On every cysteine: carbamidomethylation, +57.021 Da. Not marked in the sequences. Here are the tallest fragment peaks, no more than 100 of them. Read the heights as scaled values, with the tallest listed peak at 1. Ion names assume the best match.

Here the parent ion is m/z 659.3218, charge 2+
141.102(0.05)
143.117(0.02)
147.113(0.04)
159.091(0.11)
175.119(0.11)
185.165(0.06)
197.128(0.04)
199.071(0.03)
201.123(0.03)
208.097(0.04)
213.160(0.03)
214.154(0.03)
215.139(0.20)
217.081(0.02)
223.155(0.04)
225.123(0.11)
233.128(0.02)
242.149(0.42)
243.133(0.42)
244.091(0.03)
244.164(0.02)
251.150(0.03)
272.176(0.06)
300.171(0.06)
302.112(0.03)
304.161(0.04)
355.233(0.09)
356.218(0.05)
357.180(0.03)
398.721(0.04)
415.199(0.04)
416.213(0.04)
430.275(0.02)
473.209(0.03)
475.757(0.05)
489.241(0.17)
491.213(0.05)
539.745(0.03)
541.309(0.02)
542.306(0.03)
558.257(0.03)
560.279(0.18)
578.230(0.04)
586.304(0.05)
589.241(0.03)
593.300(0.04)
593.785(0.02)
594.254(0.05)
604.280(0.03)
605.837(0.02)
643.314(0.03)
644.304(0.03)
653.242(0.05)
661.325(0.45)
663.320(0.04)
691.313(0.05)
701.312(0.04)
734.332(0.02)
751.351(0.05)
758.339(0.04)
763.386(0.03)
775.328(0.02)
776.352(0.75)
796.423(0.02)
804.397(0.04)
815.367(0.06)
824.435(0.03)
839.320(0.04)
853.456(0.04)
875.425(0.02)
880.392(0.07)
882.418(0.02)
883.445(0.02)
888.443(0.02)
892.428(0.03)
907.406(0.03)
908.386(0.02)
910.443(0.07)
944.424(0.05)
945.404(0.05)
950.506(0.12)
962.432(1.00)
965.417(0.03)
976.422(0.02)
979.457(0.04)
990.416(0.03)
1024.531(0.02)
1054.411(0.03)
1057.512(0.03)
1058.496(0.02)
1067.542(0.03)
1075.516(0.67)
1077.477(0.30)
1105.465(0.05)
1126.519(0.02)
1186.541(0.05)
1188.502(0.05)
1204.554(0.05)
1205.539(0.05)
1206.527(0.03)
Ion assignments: 175.119 y1 +R, 304.161 y2 +E, 489.241 y4 +GQ, 560.279 y5 +A, 661.325 y6 +T, 776.352 y7 +D, 962.432 y8 +W, 1075.516 y9 +L, 1204.554 y10 +Q[+0.9840], 243.133 b2 +LQ[+0.9840], 356.218 b3 +L, 643.314 y6-H2O, 644.304 y6-NH3, 758.339 y7-H2O, 944.424 y8-H2O, 945.404 y8-NH3, 473.209 y8-NH3 2+, 1057.512 y9-H2O, 1058.496 y9-NH3, 1186.541 y10-H2O, 225.123 b2-H2O, 215.139 a2, 199.071 int(DT-H2O), 217.081 int(DT), 272.176 int(LW-CO), 300.171 int(LW), 302.112 int(WD), 415.199 int(LWD), 159.091 W immonium
Candidates:
1. LQ[+0.9840]LWDTAGQER (30%)
2. LQ[+0.9840]IWDTAGQER (30%)
3. IQ[+0.9840]LWDTAGQER (15%)
4. IQ[+0.9840]IWDTAGQER (5%)

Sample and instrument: Sample: Homo sapiens. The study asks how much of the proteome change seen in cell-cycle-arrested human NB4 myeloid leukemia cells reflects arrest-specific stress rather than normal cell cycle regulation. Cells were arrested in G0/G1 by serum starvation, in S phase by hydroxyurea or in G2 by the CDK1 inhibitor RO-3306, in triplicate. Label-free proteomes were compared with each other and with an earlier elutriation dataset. Conditions of this sample: strain: NB4; material: cells; medium: RPMI-1640; method: label-free nanoLC-MS/MS, Q Exactive, Top10 HCD. The proteins underwent trypsin digestion. Frag. method: HCD.